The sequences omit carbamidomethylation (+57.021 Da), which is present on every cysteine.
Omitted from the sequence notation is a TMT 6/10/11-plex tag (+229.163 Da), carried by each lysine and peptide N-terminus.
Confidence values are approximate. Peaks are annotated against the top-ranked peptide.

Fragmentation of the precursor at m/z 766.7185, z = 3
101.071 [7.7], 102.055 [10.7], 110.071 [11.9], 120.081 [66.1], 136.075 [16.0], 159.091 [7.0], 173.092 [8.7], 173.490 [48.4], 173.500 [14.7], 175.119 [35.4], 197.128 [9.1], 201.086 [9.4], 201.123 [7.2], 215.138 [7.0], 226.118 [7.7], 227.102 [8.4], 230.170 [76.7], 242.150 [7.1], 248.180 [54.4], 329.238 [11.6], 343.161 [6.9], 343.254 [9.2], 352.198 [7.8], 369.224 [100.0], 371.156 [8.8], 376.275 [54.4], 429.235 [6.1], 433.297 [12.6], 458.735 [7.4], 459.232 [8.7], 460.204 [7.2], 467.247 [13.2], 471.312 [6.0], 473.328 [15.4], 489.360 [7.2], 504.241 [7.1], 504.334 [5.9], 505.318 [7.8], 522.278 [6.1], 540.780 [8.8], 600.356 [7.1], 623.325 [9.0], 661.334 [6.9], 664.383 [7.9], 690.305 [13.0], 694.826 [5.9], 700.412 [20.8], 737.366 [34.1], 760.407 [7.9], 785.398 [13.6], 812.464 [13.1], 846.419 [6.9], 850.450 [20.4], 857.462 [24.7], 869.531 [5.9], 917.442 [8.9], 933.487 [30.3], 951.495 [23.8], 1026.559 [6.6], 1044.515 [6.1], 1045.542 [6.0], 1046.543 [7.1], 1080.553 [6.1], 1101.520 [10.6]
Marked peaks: 102.055: E immonium; 120.081: F immonium; 136.075: Y immonium; 175.119: y1; 230.170: cleaved tag; 352.198: y3-NH3; 369.224: y3; 522.278: b2; 623.325: b3; 737.366: b4; 785.398: y7; 850.450: b5; 933.487: b6-H2O; 951.495: b6; 1080.553: b7-H2O; 1101.520: y10
Rank 1: YETNLTFVGCVGMLDPPR (secure, 99%)
PTMs: only the fixed ones
Monoisotopic mass: 2297.1387 Da
Error: -2.2 ppm
Matched intensity: 45%
Bond coverage: 9 of 17
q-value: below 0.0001
Observed mass: 2297.134 Da
Stretches of unproven order: Y1-E2, F7-V8, G9-V11, G12-D15

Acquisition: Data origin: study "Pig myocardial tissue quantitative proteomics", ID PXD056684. The sample derives from Sus scrofa domesticus. Myocardial proteins were digested with trypsin on 30K filters and labelled with TMT10plex. Peptides were separated on a 50 cm C18 nano-column with a 300 min gradient and analysed on an Orbitrap Fusion by DDA with HCD fragmentation. Conditions of this sample: strain: Large White; material: myocardial tissue. Protein cleavage by trypsin. MS instrument: Orbitrap Fusion | fragmentation: HCD.